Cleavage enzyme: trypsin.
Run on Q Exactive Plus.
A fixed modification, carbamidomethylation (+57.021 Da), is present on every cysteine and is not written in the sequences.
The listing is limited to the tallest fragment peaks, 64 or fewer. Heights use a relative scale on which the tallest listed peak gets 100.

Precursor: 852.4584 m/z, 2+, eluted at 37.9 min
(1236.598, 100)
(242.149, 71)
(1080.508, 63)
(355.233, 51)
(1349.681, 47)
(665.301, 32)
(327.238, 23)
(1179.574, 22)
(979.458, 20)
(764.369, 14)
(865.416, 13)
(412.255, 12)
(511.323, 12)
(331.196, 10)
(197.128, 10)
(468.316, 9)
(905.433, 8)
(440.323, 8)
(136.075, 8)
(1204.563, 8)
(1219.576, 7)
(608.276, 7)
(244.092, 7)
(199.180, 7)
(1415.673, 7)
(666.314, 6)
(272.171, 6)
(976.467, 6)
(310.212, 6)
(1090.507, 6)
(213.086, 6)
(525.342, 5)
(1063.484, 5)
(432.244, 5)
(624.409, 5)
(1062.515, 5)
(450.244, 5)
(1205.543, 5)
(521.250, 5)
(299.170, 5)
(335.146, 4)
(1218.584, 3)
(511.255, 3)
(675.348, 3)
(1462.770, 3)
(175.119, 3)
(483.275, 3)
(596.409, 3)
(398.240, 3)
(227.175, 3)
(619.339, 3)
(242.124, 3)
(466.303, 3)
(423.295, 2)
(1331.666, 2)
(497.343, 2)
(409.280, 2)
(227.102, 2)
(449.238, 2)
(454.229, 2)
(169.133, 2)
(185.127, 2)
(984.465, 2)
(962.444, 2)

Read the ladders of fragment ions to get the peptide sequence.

Precursor m/z 852.4584 at 2+ works out to 1702.902 Da neutral mass.

Starting from water plus a proton (19.018), the y series reads from the C-terminus:
y1 175.119: +156.101 = R
y2 335.146: +160.027 = C(+57.02)
y4 521.250: +186.104 = perhaps S + V (order unknown)
y5 608.276: +87.026 = S
y6 665.301: +57.025 = G
y7 764.369: +99.068 = V
y8 865.416: +101.047 = T
y9 979.458: +114.042 = N
y10 1080.508: +101.050 = T
y11 1179.574: +99.066 = V
y12 1236.598: +57.024 = G
y13 1349.681: +113.083 = L/I
y14 1462.770: +113.089 = L/I
Final y -> MH+: 241.14 = perhaps L/I + Q (order unknown)

b ladder (N-terminus first), start = proton (1.007):
b? 242.149: +241.142 = perhaps L/I + Q (order unknown)
b? 355.233: +113.084 = L/I
b? 468.316: +113.083 = L/I
b? 525.342: +57.026 = G
b? 624.409: +99.067 = V

Result: [241.142]LLGVTNTVGS[186.104]CR, incomplete where a mass is shown. Each L may be isoleucine.

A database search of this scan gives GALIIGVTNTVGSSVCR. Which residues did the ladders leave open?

Gap 241.142 -> GAL (241.143)
Gap 186.104 -> SV (186.100)
Total: 1702.904 Da calculated, 1702.902 Da from the precursor.

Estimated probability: 99%
Explained peaks: y1 = 175.119; y2 = 335.146; y4 = 521.250; y5 = 608.276; y6 = 665.301; y7 = 764.369; y8 = 865.416; y9 = 979.458; y10 = 1080.508; y11 = 1179.574; y12 = 1236.598; y13 = 1349.681; y13^2 = 675.348; y14 = 1462.770; b3 = 242.149; b4 = 355.233; b5 = 468.316; b6 = 525.342; b7 = 624.409; y10-NH3 = 1063.484; y12-H2O = 1218.584; y12-NH3 = 1219.576; y13-H2O = 1331.666; a4 = 327.238; a5 = 440.323; a6 = 497.343; a7 = 596.409; internal AL = 185.127; internal LI-CO = 199.180; internal LI = 227.175
Likely interfering peptide: ENIQDSPELNPDLNAGTWETPSK (3+, m/z 852.40): b2 = 244.092; y3 = 331.196; y4 = 432.244; y8 = 905.433; y9 = 976.467; y10 = 1090.507; y13 = 1415.673